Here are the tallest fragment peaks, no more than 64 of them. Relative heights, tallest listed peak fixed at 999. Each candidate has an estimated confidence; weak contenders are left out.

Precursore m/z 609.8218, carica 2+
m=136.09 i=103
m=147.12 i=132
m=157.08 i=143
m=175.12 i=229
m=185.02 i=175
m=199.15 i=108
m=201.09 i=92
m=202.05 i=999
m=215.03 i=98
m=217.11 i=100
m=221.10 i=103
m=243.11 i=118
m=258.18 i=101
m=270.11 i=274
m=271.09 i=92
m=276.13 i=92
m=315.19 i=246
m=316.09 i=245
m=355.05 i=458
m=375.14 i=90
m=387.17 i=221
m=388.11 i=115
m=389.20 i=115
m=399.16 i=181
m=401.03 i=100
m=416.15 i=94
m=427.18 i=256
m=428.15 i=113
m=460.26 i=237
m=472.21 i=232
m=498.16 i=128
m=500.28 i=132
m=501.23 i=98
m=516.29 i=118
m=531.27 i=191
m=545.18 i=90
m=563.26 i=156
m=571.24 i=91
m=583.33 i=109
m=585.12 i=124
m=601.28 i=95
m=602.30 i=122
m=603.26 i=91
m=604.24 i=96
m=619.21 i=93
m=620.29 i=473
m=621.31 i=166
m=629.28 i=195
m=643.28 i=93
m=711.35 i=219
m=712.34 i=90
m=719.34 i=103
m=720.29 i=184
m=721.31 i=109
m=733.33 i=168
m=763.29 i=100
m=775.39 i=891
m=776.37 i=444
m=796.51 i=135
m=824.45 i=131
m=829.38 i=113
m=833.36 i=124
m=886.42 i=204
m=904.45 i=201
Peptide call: SNIEPFAALEK - 99%
Modified residues: none
Chemical formula: C55H87N13O18
Calculated monoisotopic mass: 1217.6292 Da
Precursor mass error: -0.1 ppm
Intensity explained: 37%
Cleavages seen: 8 of 10
From protein: Phosphonate ABC transporter, periplasmic phosphonate-binding protein (Tery_0366, Q119I9)
Organism: Trichodesmium erythraeum
Matched peaks: 147.12 is y1, 185.02 is b2-NH3, 202.05 is b2, 276.13 is y2, 315.19 is b3, 389.20 is y3, 416.15 is a4, 427.18 is b4-NH3, 460.26 is y4, 531.27 is y5, 775.39 is y7, 776.37 is y7 iso1, 886.42 is y8-H2O, 904.45 is y8

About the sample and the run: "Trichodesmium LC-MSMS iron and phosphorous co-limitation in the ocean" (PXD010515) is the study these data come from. Species: Trichodesmium erythraeum IMS101. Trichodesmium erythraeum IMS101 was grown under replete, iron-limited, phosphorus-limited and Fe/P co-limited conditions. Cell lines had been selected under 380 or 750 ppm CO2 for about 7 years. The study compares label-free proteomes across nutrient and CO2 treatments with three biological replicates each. Recorded for this sample: strain: IMS101. Proteins were subjected to digestion with trypsin. Acquisition was done on Orbitrap Fusion. Fragment m/z values are accurate only to about 0.5.